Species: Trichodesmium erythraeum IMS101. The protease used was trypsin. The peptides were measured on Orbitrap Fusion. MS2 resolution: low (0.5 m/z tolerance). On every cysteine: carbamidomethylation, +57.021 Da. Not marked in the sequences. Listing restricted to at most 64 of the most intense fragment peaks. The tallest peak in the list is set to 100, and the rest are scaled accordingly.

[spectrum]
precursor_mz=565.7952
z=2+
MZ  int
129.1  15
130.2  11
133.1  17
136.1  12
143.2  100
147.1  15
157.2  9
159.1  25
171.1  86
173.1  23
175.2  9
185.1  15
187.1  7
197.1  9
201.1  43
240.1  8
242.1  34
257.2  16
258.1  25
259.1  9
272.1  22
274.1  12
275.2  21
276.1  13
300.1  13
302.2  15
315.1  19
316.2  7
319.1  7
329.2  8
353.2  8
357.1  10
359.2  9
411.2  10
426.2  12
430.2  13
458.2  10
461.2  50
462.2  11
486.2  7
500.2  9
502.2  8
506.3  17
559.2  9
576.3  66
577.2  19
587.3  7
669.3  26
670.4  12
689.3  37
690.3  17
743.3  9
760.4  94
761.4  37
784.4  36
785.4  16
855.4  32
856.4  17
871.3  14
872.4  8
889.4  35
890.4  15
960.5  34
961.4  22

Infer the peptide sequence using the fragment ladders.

For the precursor at m/z 565.7952 in charge state 2+, the neutral mass is 1129.576 Da.

y ions, from the C-terminus, starting at water plus a proton (19.018):
y1 147.1: +128.1 = K/Q
y2 275.2: +128.1 = K/Q
y3 461.2: +186.0 = W
y4 576.3: +115.1 = D
y5 689.3: +113.0 = L/I
y6 760.4: +71.1 = A
y7 889.4: +129.0 = E
y8 960.5: +71.1 = A
Remainder from the last y ion to MH+: 170.1 = perhaps A + V, or G + L/I (order unknown)

Take a proton (1.007) as the start and read the b series from the N-terminus:
b2 171.1: +170.1 = perhaps A + V, or G + L/I (order unknown)
b3 242.1: +71.0 = A

These singly charged ions give only part of the sequence: <gap 170.1>AEALDW(K/Q)(K/Q). Read L as L or I.

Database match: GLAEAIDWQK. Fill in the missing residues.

- GL: calculated 170.106, observed 170.1
The peptide's calculated mass is 1129.577 Da.

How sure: 99%
Identified fragments:
| m/z | ion |
|---|---|
| 143.2 | a2 |
| 760.4 | y6 |
| 171.1 | b2 |
| 576.3 | y4 |
| 461.2 | y3 |
| 761.4 | y6 M+1 |
| 689.3 | y5 |
| 889.4 | y7 |
| 242.1 | b3 |
| 960.5 | y8 |
| 159.1 | imm W |
| 258.1 | y2-NH3 |
| 961.4 | y8 M+1 |
| 275.2 | y2 |
| 577.2 | y4 M+1 |
| 690.3 | y5 M+1 |
| 257.2 | y2-H2O |
| 129.1 | y1-H2O |
| 147.1 | y1 |
| 890.4 | y7 M+1 |
| 462.2 | y3 M+1 |
| 743.3 | y6-NH3 |
| 559.2 | y4-NH3 |
| 353.2 | b4-H2O |